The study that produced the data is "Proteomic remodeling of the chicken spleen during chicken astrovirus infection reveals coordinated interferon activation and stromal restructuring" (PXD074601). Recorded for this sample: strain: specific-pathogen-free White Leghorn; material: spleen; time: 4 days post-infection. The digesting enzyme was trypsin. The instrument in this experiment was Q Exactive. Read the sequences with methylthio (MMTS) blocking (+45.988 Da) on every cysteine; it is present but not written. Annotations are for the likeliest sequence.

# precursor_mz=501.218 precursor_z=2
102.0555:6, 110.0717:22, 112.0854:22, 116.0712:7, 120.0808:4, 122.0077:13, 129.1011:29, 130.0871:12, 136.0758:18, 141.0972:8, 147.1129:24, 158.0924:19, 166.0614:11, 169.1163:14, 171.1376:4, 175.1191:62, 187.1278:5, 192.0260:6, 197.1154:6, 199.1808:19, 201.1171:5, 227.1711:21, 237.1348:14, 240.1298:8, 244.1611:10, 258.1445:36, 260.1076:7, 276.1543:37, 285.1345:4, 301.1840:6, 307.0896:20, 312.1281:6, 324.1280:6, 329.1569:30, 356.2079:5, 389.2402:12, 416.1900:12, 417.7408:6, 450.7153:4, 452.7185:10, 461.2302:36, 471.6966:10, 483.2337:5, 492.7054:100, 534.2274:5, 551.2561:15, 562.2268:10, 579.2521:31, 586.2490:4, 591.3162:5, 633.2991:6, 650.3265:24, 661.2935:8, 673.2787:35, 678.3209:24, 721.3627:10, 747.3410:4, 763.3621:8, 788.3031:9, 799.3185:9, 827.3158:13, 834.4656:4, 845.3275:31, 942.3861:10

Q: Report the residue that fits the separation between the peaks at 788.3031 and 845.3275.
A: The residue mass of glycine (G) is 57.0215, which matches the gap of 57.0244.

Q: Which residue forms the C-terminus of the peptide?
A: That is arginine (R).

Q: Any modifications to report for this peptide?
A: Modifications to report: none.

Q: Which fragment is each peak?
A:
- immonium R-NH3, 112.0854
- immonium Y, 136.0758
- y1-NH3, 158.0924
- y1, 175.1191
- y2-NH3, 307.0896
- b3-NH3, 312.1281
- b3, 329.1569
- b4, 416.1900
- precursor-NH3(2+), 492.7054
- a5, 551.2561
- b5-NH3, 562.2268
- b5, 579.2521
- y4, 586.2490
- a6, 650.3265
- b6-NH3, 661.2935
- y5, 673.2787
- b6, 678.3209
- y6, 788.3031
- a7, 799.3185
- b7, 827.3158
- y7, 845.3275

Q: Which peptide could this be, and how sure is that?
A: RGDSYVCR (confident)

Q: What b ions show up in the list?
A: b3, b4, b5, b6 and b7.

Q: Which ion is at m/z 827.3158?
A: At m/z 827.3158 the ion is b7, which denotes the first 7 residues (RGDSYVC), charge 1+.